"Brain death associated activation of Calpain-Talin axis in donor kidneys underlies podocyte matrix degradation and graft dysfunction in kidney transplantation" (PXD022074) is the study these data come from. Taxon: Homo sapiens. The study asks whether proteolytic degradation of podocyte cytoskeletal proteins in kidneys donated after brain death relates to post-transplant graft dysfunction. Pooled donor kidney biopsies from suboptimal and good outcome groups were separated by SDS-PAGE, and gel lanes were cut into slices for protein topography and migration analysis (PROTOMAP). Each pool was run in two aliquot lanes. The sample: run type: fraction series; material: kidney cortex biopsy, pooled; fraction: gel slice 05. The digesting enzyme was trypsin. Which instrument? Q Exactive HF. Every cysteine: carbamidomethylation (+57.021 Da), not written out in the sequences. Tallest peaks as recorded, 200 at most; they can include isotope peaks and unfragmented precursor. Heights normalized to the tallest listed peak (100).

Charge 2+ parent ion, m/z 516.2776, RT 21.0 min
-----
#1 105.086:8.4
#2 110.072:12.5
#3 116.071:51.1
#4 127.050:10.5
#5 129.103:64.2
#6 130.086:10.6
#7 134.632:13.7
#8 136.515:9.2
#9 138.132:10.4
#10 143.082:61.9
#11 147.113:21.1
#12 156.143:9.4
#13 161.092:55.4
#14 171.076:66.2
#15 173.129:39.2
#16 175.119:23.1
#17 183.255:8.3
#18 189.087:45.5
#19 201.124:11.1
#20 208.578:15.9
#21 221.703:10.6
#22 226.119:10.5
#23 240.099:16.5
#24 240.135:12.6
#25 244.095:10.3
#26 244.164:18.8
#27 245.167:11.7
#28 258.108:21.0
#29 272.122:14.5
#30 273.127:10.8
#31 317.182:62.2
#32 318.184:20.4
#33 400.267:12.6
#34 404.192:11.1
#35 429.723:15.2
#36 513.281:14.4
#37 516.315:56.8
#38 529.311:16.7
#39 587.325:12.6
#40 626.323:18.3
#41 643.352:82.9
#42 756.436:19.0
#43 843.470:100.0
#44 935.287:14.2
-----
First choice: STSLNERPK [very strong, 99%]
Molecular formula: C42H74N14O16
Theoretical neutral mass: 1030.5407 Da
Error: -0.1 ppm
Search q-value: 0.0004
Neutral mass: 1030.541 Da
Explained peaks: y1-H2O+ 129.103, y1-NH3+ 130.086, y1+ 147.113, a2+ 161.092, b2-H2O+ 171.076, internal SL-CO 173.129, b2+ 189.087, internal SL 201.124, internal NE 244.095, y2+ 244.164, b3-H2O+ 258.108, y3+ 400.267, internal LNER 513.281, y4+ 529.311, y5-NH3+ 626.323, y5+ 643.352, y6+ 756.436, y7+ 843.470